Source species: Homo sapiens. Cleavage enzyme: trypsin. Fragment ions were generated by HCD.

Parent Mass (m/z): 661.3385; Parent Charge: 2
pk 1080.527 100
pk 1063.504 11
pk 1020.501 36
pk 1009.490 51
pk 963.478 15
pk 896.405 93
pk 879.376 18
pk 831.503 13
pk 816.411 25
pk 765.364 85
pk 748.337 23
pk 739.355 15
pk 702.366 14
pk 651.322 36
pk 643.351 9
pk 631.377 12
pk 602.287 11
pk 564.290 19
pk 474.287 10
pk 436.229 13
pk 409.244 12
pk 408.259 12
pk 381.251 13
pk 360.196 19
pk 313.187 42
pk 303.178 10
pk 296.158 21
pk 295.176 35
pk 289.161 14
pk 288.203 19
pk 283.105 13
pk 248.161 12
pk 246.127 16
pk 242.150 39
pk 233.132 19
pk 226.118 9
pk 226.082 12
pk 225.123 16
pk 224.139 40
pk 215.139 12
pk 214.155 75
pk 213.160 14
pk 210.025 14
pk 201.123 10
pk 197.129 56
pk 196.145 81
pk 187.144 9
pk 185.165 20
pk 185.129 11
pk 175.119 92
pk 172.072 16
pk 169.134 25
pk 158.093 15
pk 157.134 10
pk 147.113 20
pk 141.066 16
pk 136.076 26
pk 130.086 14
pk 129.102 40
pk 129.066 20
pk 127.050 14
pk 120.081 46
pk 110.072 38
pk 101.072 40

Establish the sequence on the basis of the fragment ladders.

The 2+ precursor ion, m/z 661.3385, has neutral mass 1320.662 Da.

y fragments, read from the C-terminus, starting with one water and one proton (19.018):
y1 175.119: +156.101 = R
y2 289.161: +114.042 = N
y3 436.229: +147.068 = F
y4 564.290: +128.061 = Q
y5 651.322: +87.032 = S
y6 765.364: +114.042 = N
y7 896.405: +131.041 = M
y8 1009.490: +113.085 = L/I
y9 1080.527: +71.037 = A
Whole peptide (MH+) minus the last y ion: 241.14 = a mass that would fit L/I + Q

Starting from a proton (1.007), the b series reads from the N-terminus:
b2 242.150: +241.143 = a mass that would fit L/I + Q
b3 313.187: +71.037 = A

These steps get as far as [241.143]ALMNSQFNR, leaving the gaps open. Any L could be I.

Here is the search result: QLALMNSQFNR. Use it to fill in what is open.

241.143: QL, 241.143 by calculation
The peptide's calculated mass is 1320.661 Da.

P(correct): 0.99
Peaks accounted for: 101.072 a1+ | 120.081 imm(F) | 157.134 int. LA-CO | 158.093 y1-NH3+ | 175.119 y1+ | 185.129 int. LA | 214.155 a2+ | 224.139 b2-H2O+ | 225.123 b2-NH3+ | 242.150 b2+ | 289.161 y2+ | 295.176 b3-H2O+ | 296.158 b3-NH3+ | 313.187 b3+ | 408.259 b4-H2O+ | 409.244 b4-NH3+ | 436.229 y3+ | 564.290 y4+ | 651.322 y5+ | 748.337 y6-NH3+ | 765.364 y6+ | 879.376 y7-NH3+ | 896.405 y7+ | 1009.490 y8+ | 1063.504 y9-NH3+ | 1080.527 y9+